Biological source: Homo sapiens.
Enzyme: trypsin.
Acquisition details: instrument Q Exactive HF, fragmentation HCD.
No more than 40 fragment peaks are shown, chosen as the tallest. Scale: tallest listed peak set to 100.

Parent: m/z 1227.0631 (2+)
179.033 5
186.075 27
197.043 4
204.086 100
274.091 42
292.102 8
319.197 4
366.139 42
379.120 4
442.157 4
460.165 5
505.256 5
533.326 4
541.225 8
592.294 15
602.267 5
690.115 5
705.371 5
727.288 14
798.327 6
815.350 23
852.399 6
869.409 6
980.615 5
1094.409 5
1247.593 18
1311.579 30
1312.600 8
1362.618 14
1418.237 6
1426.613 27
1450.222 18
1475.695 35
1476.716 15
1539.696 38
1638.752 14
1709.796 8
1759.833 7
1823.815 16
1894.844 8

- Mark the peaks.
  1539.696	y15
1475.695	y15-CH4SO
1311.579	y13
1426.613	y14
815.350	b9
1247.593	y13-CH4SO
1823.815	y18
592.294	y6
1362.618	y14-CH4SO
1638.752	y16
727.288	b8-NH3
1894.844	y19
541.225	b6-H2O
1709.796	y17
1759.833	y18-CH4SO
852.399	y8
798.327	b9-NH3
705.371	y7
460.165	b5
505.256	y5
319.197	y3
442.157	b5-H2O

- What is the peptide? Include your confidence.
  AEGSDVANAVLDGADCIM[Oxidation]LSGETAK
Conf.: 0.99

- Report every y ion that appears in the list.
  y3, y5, y6, y7, y8, y13, y14, y15, y16, y17, y18 and y19.

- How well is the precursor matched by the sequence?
  The theoretical value, m/z 1227.0622, yields a relative error of +0.8 ppm.

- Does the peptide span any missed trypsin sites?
  Zero.

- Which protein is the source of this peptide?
  Pyruvate kinase PKM (PKM, P14618), residues 343 to 367.